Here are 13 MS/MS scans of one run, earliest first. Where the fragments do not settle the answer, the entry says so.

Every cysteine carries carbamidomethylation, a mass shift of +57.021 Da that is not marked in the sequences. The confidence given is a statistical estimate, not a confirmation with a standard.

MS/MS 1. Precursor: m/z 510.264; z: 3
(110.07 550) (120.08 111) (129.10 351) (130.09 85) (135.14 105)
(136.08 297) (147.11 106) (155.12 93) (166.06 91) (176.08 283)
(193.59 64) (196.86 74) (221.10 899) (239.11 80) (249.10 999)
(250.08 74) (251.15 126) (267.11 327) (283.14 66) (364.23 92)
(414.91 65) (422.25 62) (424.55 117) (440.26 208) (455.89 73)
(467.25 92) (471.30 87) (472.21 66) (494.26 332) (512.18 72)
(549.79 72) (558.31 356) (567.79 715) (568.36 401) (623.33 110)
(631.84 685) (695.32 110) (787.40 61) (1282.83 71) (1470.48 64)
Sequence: EHFYNRNPPARK - 0.90
Calculated monoisotopic mass: 1527.7695 Da
Explained intensity: 56%
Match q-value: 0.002
Taxon: Mus musculus
Precursor neutral mass: 1527.770 Da
Assigned peaks:
147.11	y1
471.30	y4
568.36	y5
558.31	y9^2
631.84	y10^2
467.25	y11^3
267.11	b2
129.10	y1-H2O
130.09	y1-NH3
549.79	y9-NH3^2
623.33	y10-NH3^2
249.10	b2-H2O
472.21	b7-H2O^2
239.11	a2
422.25	int PPAR
110.07	imm H
120.08	imm F
136.08	imm Y

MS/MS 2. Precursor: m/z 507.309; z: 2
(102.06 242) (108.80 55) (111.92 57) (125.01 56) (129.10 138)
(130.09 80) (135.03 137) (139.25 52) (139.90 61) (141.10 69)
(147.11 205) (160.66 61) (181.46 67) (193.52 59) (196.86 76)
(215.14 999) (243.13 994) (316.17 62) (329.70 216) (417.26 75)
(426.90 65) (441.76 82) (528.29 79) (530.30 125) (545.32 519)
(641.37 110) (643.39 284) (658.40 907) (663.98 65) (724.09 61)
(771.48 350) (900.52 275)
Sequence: LEILQNRK - 0.99
Calculated monoisotopic mass: 1012.6029 Da
Explained intensity: 79%
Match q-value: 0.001
Precursor neutral mass: 1012.603 Da
Assigned peaks:
147.11	y1
417.26	y3
545.32	y4
658.40	y5
329.70	y5^2
771.48	y6
900.52	y7
243.13	b2
129.10	y1-H2O
130.09	y1-NH3
528.29	y4-NH3
641.37	y5-NH3
441.76	y7-H2O^2
215.14	a2
102.06	imm E

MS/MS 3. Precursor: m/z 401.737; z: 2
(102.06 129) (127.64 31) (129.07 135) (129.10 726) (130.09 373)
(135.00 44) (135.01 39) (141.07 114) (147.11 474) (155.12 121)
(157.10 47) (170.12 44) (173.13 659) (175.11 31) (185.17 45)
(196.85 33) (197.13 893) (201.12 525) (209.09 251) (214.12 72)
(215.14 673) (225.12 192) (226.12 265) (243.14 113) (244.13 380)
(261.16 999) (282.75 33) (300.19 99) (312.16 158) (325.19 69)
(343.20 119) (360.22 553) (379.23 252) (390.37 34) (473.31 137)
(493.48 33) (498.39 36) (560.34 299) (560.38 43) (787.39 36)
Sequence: ELSLVNK - 0.90
Calculated monoisotopic mass: 801.4596 Da
Explained intensity: 72%
Precursor neutral mass: 801.459 Da
Assigned peaks:
147.11	y1
261.16	y2
360.22	y3
473.31	y4
560.34	y5
129.10	y1-H2O
130.09	y1-NH3
243.14	y2-H2O
244.13	y2-NH3
343.20	y3-NH3
225.12	b2-H2O
312.16	b3-H2O
102.06	a1
215.14	a2
173.13	int LS-CO
201.12	int LS
214.12	int VN
300.19	int SLV

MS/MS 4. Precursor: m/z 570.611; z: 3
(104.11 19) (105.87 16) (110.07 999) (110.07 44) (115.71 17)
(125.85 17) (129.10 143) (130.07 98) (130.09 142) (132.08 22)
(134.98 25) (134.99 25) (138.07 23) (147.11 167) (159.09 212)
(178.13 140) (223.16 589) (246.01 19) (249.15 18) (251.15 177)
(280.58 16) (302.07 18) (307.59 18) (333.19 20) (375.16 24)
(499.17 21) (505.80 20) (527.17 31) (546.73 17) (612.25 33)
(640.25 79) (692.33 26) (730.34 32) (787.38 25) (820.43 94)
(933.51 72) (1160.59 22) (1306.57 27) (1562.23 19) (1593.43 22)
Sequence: HIGDGCHLTRETWK - 0.90
Calculated monoisotopic mass: 1708.8104 Da
Explained intensity: 78%
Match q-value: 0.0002
Taxon: Mus musculus
Precursor neutral mass: 1708.811 Da
Assigned peaks:
147.11	y1
333.19	y2
820.43	y6
933.51	y7
730.34	y12^2
251.15	b2
640.25	b6
129.10	y1-H2O
130.09	y1-NH3
223.16	a2
612.25	a6
110.07	imm H
159.09	imm W

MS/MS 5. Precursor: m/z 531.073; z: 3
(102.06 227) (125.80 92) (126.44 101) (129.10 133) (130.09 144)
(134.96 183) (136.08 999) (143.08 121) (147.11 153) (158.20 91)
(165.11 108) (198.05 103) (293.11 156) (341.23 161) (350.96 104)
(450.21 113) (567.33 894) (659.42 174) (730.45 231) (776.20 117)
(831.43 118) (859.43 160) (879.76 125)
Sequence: no confident match
Precursor neutral mass: 1590.197 Da
Seems to contain ions of: RLAPEYEAAATRLK/3 at m/z 530.30, with y1 147.11, b3 341.23, b5 567.33, y6 659.42, y7 730.45, b7 859.43

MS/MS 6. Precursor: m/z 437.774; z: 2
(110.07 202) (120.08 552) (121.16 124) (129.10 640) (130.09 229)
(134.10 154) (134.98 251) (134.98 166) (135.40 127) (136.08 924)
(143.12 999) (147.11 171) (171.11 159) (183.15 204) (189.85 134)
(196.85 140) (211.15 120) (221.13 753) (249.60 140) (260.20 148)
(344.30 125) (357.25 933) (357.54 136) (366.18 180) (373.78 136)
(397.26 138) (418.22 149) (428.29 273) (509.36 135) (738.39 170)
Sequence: AVYIAPLK - 0.85
Calculated monoisotopic mass: 873.5324 Da
Explained intensity: 55%
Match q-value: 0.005
Taxon: Mus musculus
Precursor neutral mass: 873.533 Da
Assigned peaks:
147.11	y1
260.20	y2
357.25	y3
428.29	y4
171.11	b2
129.10	y1-H2O
130.09	y1-NH3
143.12	a2
183.15	int PL-CO
211.15	int PL
136.08	imm Y

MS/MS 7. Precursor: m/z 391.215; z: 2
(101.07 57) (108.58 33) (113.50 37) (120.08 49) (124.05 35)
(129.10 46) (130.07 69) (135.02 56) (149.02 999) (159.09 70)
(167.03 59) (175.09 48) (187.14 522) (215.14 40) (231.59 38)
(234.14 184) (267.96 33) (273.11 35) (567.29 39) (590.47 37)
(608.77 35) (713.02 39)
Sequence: no reliable match
Precursor neutral mass: 780.415 Da

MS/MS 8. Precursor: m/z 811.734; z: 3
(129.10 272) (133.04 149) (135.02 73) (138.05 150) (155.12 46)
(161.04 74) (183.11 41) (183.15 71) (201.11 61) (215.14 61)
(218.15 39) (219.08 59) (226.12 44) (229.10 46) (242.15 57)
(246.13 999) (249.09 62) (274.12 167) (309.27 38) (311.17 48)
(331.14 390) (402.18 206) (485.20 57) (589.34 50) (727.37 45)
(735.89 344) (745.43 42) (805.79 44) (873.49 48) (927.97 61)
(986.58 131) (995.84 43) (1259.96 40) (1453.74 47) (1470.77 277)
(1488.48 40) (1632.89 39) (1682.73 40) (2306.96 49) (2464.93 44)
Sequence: CIGAIAM[+15.9949]TEPGAGSDLQGVRTNAK - 0.90
Calculated monoisotopic mass: 2432.1788 Da
Explained intensity: 76%
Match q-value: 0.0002
Taxon: Mus musculus
Precursor neutral mass: 2432.180 Da
Assigned peaks:
218.15	y2
589.34	y5
745.43	y7
873.49	y8
986.58	y9
1470.77	y15
735.89	y15^2
274.12	b2
331.14	b3
402.18	b4
129.10	y1-H2O
1453.74	y15-NH3
727.37	y15-NH3^2
133.04	a1
246.13	a2
219.08	int AM[+15.9949]
226.12	int PGA
242.15	int LQ
249.09	int M[+15.9949]T
485.20	int PGAGSD

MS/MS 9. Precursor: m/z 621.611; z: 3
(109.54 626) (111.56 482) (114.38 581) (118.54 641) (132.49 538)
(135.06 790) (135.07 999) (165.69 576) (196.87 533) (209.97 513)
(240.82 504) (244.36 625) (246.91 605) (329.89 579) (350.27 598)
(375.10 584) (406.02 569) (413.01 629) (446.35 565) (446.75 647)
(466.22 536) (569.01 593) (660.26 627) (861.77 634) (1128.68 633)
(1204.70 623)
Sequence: not identified
Precursor neutral mass: 1861.811 Da

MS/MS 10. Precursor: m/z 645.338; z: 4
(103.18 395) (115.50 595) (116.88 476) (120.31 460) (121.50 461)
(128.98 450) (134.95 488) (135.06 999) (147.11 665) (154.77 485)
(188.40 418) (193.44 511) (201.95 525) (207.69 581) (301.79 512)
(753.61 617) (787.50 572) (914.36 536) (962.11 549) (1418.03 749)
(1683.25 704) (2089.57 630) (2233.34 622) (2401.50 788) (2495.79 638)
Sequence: unidentified
Precursor neutral mass: 2577.323 Da

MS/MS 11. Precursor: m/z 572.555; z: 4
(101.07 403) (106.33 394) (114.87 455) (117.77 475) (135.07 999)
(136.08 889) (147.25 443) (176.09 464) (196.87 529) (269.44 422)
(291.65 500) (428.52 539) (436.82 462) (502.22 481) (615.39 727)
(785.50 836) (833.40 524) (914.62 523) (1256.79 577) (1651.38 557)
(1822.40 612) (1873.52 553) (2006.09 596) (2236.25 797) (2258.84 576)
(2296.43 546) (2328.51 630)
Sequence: CNARWTTEEQLLAVQAIRK - 0.60
Precursor neutral mass: 2286.191 Da
Assigned peaks:
615.39	y5
785.50	y7
502.22	b4
101.07	imm Q

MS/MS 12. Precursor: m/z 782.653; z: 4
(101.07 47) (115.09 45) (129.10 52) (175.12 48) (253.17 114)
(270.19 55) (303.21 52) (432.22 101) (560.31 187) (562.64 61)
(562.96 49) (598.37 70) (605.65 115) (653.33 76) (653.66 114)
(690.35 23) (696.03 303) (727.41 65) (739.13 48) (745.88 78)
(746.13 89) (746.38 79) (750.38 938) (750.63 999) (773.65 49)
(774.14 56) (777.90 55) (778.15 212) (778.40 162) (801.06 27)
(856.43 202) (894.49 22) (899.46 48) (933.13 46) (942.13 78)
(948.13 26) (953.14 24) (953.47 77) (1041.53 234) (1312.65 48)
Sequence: unassigned
Precursor neutral mass: 3126.583 Da

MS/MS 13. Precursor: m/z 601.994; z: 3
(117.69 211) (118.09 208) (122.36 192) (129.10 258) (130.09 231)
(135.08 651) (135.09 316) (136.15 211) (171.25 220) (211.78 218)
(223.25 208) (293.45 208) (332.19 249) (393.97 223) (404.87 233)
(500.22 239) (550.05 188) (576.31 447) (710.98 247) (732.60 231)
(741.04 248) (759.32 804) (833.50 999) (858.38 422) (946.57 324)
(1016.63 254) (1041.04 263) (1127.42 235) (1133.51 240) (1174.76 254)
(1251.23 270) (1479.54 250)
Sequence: RDCGGAAAVLGAFRAAIK - 0.60
Precursor neutral mass: 1802.960 Da
Assigned peaks:
833.50	y8
946.57	y9
759.32	b8
858.38	b9
129.10	y1-H2O
130.09	y1-NH3

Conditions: The sample analysed here came from Mus musculus. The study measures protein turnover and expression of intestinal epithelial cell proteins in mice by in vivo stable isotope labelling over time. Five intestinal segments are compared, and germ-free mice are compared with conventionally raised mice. Sample conditions: fraction: SAX fraction pH 11. The digest was prepared with trypsin. Fragmentation: HCD.